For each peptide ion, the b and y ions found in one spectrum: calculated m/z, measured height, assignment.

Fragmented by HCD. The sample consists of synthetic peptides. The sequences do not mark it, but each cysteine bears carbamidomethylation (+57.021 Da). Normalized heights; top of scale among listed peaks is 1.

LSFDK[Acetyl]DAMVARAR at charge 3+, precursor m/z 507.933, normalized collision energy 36
175.119:0.20 [y1]
201.123:0.17 [b2]
352.205:0.03 [y6 2+]
387.724:0.84 [y7 2+]
445.237:0.21 [y8 2+]
473.294:0.03 [y4]
530.290:0.91 [y9 2+]
572.363:0.03 [y5]
587.803:0.91 [y10 2+]
661.338:0.72 [y11 2+]
704.854:1.00 [y12 2+]
774.440:0.08 [y7]
889.467:0.06 [y8]

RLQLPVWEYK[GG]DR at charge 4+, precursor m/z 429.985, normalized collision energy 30
175.119:0.10 [y1]
199.629:0.09 [b3 2+]
256.171:0.01 [b4 2+]
270.192:0.18 [b2]
290.146:0.09 [y2]
304.698:0.03 [b5 2+]
398.251:1.00 [b3]
505.738:0.05 [y6 2+]
511.335:0.48 [b4]
532.284:0.11 [y3]
603.799:0.13 [y8 2+]
695.347:0.24 [y4]
707.456:0.06 [b6]
824.390:0.28 [y5]
1010.469:0.43 [y6]
1109.537:0.08 [y7]

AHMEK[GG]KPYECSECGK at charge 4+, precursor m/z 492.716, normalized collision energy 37
147.113:0.13 [y1]
204.134:0.33 [y2]
209.103:1.00 [b2]
290.623:0.01 [y5 2+]
340.144:0.27 [b3]
364.165:0.73 [y3]
367.183:0.01 [b8 3+]
370.639:0.02 [y6 2+]
420.213:0.01 [b6 2+]
469.186:0.13 [b4]
493.208:0.28 [y4]
550.271:0.04 [b8 2+]
565.218:0.03 [y9 2+]
580.240:0.50 [y5]
607.917:0.02 [b14 3+]
614.793:0.05 [b9 2+]
629.266:0.02 [y10 2+]
711.324:0.07 [b5]
740.270:0.17 [y6]
839.419:0.03 [b6]
869.313:0.04 [y7]
1032.376:0.03 [y8]
1129.429:0.10 [y9]

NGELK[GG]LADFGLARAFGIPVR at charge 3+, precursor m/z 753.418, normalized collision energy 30
172.072:0.19 [b2]
175.119:0.08 [y1]
301.114:0.33 [b3]
371.240:0.03 [y3]
414.198:0.08 [b4]
458.280:0.02 [y8 2+]
493.798:0.02 [y9 2+]
541.346:0.02 [y5]
578.851:0.06 [y11 2+]
652.385:0.45 [y12 2+]
656.336:0.10 [b5]
709.899:0.23 [y13 2+]
745.417:0.75 [y14 2+]
750.402:0.02 [b13 2+]
759.451:0.02 [y7]
769.420:0.05 [b6]
801.959:1.00 [y15 2+]
840.457:0.02 [b7]
923.028:0.51 [y16 2+]
955.484:0.01 [b8]
979.570:0.26 [y17 2+]
1044.092:0.04 [y18 2+]

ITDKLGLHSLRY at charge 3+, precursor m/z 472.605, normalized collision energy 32
182.081:0.59 [y1]
215.139:0.10 [b2]
338.182:0.22 [y2]
423.235:0.11 [y7 2+]
451.266:0.08 [y3]
458.261:0.21 [b4]
479.777:0.27 [y8 2+]
538.298:0.55 [y4]
543.825:0.52 [y9 2+]
601.338:0.49 [y10 2+]
628.366:0.06 [b6]
651.862:0.94 [y11 2+]
675.357:0.54 [y5]
788.441:0.15 [y6]
845.463:1.00 [y7]
958.547:0.47 [y8]

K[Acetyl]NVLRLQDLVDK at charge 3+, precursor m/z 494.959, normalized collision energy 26
147.113:0.13 [y1]
262.140:0.15 [y2]
285.156:0.26 [b2]
327.208:0.07 [b5 2+]
361.208:0.05 [y3]
383.750:0.03 [b6 2+]
384.224:0.15 [b3]
447.780:0.05 [b7 2+]
474.292:0.10 [y4]
493.785:0.21 [y8 2+]
497.308:0.02 [b4]
505.293:0.26 [b8 2+]
550.327:0.52 [y9 2+]
561.835:0.09 [b9 2+]
589.319:0.10 [y5]
599.861:1.00 [y10 2+]
611.369:0.02 [b10 2+]
656.883:0.97 [y11 2+]
668.883:0.03 [b11 2+]
717.378:0.03 [y6]
766.493:0.02 [b6]
830.462:0.03 [y7]
894.552:0.02 [b7]
1009.579:0.04 [b8]
1122.663:0.03 [b9]

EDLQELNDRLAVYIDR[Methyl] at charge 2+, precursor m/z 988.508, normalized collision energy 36
189.135:0.63 [y1]
245.077:0.12 [b2]
304.162:0.02 [y2]
358.161:0.05 [b3]
417.246:0.04 [y3]
486.219:0.05 [b4]
510.303:0.48 [y8 2+]
567.817:0.03 [y9 2+]
580.309:0.08 [y4]
615.262:0.06 [b5]
624.838:0.04 [y10 2+]
649.323:0.02 [b11 2+]
679.377:0.06 [y5]
681.380:0.18 [y11 2+]
728.346:0.02 [b6]
745.902:0.03 [y12 2+]
750.414:0.08 [y6]
809.931:0.02 [y13 2+]
863.499:0.10 [y7]
866.473:1.00 [y14 2+]
923.987:0.07 [y15 2+]
1019.600:0.02 [y8]
1113.517:0.02 [b9]
1297.638:0.06 [b11]
1396.707:0.05 [b12]
1559.770:0.05 [b13]
1787.881:0.14 [b15]

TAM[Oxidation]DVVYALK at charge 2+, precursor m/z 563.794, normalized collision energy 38
147.113:0.74 [y1]
173.092:0.70 [b2]
260.197:0.64 [y2]
320.127:0.11 [b3]
331.234:0.72 [y3]
435.154:0.17 [b4]
477.752:0.02 [y8 2+]
494.297:1.00 [y4]
534.223:0.06 [b5]
593.366:0.68 [y5]
633.291:0.04 [b6]
692.434:0.32 [y6]
807.461:0.49 [y7]
954.496:0.11 [y8]

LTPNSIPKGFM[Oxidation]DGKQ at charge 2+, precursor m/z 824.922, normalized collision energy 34
147.076:0.23 [y1]
215.139:0.15 [b2]
275.171:0.10 [y2]
332.193:0.18 [y3]
447.220:0.07 [y4]
512.250:0.08 [y9 2+]
594.255:0.06 [y5]
612.308:0.06 [y11 2+]
626.351:0.03 [b6]
659.329:0.03 [b12 2+]
669.330:0.04 [y12 2+]
717.856:0.43 [y13 2+]
741.324:0.03 [y6]
768.380:0.05 [y14 2+]
798.345:0.18 [y7]
926.440:0.06 [y8]
1023.493:1.00 [y9]
1136.577:0.07 [y10]
1223.609:0.08 [y11]
1317.651:0.06 [b12]
1337.652:0.05 [y12]
1434.705:0.09 [y13]

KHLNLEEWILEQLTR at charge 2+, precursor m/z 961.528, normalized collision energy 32
175.119:0.17 [y1]
266.161:0.48 [b2]
379.245:0.41 [b3]
493.288:0.06 [b4]
517.309:0.17 [y4]
606.372:0.20 [b5]
646.352:0.22 [y5]
735.415:0.12 [b6]
759.436:0.35 [y6]
864.457:0.11 [b7]
872.520:0.25 [y7]
897.481:1.00 [y14 2+]
1050.537:0.05 [b8]
1058.599:0.51 [y8]
1163.621:0.12 [b9]
1187.642:0.46 [y9]
1316.684:0.52 [y10]
1429.769:0.27 [y11]
1543.812:0.53 [y12]
1656.896:0.44 [y13]

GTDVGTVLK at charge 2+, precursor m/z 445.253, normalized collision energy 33
147.113:0.29 [y1]
159.076:0.37 [b2]
260.197:0.50 [y2]
274.103:0.24 [b3]
359.265:0.19 [y3]
373.172:0.21 [b4]
460.313:0.12 [y4]
517.334:1.00 [y5]
616.403:0.43 [y6]
731.430:0.65 [y7]

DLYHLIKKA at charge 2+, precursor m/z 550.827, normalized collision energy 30
218.150:0.80 [y2]
229.118:0.39 [b2]
346.245:0.32 [y3]
355.240:0.34 [y6 2+]
436.771:0.73 [y7 2+]
459.329:0.24 [y4]
493.313:0.24 [y8 2+]
506.303:1.00 [b8 2+]
529.241:0.58 [b4]
572.413:0.20 [y5]
642.325:0.83 [b5]
709.472:0.41 [y6]
755.409:0.54 [b6]
872.535:0.31 [y7]
883.504:0.20 [b7]

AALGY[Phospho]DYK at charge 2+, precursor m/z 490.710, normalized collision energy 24
143.081:0.32 [b2]
147.113:0.04 [y1]
256.166:0.09 [b3]
310.176:0.23 [y2]
313.187:0.02 [b4]
419.673:0.92 [y6 2+]
425.203:0.02 [y3]
455.191:0.11 [y7 2+]
668.233:0.08 [y4]
671.244:0.04 [b6]
725.254:1.00 [y5]
838.338:0.81 [y6]
909.375:0.09 [y7]

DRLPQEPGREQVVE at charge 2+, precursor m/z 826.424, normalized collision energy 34
247.129:0.11 [y2]
272.135:0.21 [b2]
385.219:0.16 [b3]
525.278:0.05 [b9 2+]
589.799:0.11 [b10 2+]
610.331:0.05 [b5]
634.318:0.05 [y11 2+]
653.829:0.11 [b11 2+]
703.363:0.11 [b12 2+]
739.373:0.42 [b6]
752.897:0.16 [b13 2+]
768.910:1.00 [y13 2+]
913.474:0.37 [y8]
1267.628:0.16 [y11]